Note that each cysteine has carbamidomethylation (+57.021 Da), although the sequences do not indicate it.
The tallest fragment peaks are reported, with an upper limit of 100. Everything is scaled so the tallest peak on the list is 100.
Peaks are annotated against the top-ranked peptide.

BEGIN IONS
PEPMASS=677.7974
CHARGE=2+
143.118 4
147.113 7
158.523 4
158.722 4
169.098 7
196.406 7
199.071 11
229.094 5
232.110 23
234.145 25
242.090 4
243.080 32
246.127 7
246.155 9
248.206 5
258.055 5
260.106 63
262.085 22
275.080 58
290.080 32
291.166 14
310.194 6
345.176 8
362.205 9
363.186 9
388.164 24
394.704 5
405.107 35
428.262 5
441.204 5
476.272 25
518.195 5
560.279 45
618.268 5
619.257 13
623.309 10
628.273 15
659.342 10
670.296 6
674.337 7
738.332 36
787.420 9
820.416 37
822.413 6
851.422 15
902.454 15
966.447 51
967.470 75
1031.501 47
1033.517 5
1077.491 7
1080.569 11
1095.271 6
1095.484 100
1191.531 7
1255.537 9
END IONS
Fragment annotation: 147.113 [y1], 234.145 [y2], 363.186 [y3], 476.272 [y4], 623.309 [y5], 738.332 [y6], 851.422 [y7], 966.447 [y8], 1095.484 [y9], 1255.537 [y10], 628.273 [y10++], 260.106 [b2], 345.176 [y3-H2O], 674.337 [y6-CH4SO], 787.420 [y7-CH4SO], 902.454 [y8-CH4SO], 1077.491 [y9-H2O], 619.257 [y10-H2O++], 232.110 [a2], 262.085 [internal CE-CO], 290.080 [internal CE], 405.107 [internal CED], 518.195 [internal CEDL]
Assignment: VCEDLN[Deamidated]M[Oxidation]LESK
Reliability: 99%
Modified residues: deamidation on N6 and oxidation on M7; Calculated mass: 1353.5792 Da; Mass error: +0.8 ppm; Bonds covered: 10 of 10; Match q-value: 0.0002; From protein: Propionyl-CoA carboxylase beta chain, mitochondrial (pccb-1, Q20676); Residues: 512-522; Organism: Caenorhabditis elegans; Precursor neutral mass: 1353.580 Da

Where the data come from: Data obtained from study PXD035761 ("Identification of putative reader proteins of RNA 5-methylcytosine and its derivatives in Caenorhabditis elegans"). The specimen is from Caenorhabditis elegans. Proteolysis was carried out with trypsin. Measurements were performed with Q Exactive as the instrument. Where isotope peaks gave a fragment's charge, it was converted to its singly charged m/z.